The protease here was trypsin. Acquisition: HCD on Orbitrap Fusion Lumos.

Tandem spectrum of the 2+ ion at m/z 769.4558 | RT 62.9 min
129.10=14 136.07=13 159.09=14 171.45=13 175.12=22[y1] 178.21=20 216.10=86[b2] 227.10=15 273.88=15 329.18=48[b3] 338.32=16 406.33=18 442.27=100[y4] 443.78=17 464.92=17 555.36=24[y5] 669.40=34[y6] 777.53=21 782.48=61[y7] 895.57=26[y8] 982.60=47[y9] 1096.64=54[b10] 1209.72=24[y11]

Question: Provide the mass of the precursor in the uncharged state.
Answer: A neutral mass of 1536.897 Da follows from (m/z − 1.00728) × 2.

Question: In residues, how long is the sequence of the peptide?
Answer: 14 residues.

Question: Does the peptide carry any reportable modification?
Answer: None to report.

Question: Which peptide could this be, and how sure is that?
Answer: SQLLNSLLNIPVAR
ID confidence: 99%
Close rivals: -

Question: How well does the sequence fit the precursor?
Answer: A theoretical m/z of 769.4567 puts the error at -1.1 ppm.

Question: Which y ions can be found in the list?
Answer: y1, y4, y5, y6, y7, y8, y9 and y11.

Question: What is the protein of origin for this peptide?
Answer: Isoniazid inducible gene protein IniA (iniA, I7FE16), residues 77 to 90 (not unique: other genes encoding it, 1).

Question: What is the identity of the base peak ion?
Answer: What appears at m/z 442.27 is y4, namely the last 4 residues (PVAR), charge 1+.